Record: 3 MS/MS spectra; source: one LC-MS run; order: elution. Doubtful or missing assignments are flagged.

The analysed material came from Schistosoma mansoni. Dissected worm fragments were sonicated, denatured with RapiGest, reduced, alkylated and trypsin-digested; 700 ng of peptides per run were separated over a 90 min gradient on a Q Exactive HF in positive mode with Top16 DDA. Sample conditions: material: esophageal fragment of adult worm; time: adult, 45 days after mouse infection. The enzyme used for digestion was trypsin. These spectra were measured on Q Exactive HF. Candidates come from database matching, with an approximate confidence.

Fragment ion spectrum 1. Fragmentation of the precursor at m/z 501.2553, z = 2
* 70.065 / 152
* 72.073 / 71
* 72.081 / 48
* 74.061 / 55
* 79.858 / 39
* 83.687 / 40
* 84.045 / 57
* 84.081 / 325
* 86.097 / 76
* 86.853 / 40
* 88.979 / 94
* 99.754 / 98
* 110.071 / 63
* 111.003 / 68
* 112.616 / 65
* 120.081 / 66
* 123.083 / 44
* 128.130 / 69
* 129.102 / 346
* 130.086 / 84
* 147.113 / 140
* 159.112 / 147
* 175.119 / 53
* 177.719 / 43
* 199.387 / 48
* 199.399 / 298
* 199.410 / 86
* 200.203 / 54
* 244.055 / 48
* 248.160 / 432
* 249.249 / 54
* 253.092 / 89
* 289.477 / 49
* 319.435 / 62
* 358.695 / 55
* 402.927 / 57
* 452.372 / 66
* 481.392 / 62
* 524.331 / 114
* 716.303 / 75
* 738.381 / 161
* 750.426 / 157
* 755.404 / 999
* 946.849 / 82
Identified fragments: nothing assigned
Plausible peptides: no reliable match

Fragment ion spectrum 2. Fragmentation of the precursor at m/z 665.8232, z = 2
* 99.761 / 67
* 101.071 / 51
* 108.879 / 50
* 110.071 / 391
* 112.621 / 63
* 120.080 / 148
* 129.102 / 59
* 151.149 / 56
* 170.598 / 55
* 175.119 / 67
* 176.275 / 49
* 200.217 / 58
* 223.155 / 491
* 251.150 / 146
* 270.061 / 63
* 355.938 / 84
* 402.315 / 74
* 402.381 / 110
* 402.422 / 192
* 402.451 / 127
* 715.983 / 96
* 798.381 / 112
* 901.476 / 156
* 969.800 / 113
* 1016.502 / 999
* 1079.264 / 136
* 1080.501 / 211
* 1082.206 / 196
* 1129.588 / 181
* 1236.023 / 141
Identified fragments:
175.119,y1 +R
1080.501,y9
251.150,b2 +HI
901.476,y8-CH4SO
1016.502,y9-CH4SO
1129.588,y10-CH4SO
223.155,a2
101.071,imm. Q
110.071,imm. H
Plausible peptides:
- HIDM(ox)QTEAITR | 0.45

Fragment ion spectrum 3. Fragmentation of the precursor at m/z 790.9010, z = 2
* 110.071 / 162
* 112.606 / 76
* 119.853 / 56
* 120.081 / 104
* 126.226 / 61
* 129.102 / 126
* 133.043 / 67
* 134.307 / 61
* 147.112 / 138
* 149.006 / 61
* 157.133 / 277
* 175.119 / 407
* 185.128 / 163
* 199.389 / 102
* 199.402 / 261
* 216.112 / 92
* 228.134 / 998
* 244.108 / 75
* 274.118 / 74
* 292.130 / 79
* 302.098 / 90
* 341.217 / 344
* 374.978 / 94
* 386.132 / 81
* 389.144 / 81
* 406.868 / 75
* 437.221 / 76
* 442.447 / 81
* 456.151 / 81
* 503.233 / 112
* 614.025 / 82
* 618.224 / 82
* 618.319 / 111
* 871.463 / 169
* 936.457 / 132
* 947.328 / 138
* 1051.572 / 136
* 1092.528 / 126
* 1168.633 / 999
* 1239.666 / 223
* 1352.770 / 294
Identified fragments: nothing assigned
Plausible peptides: none found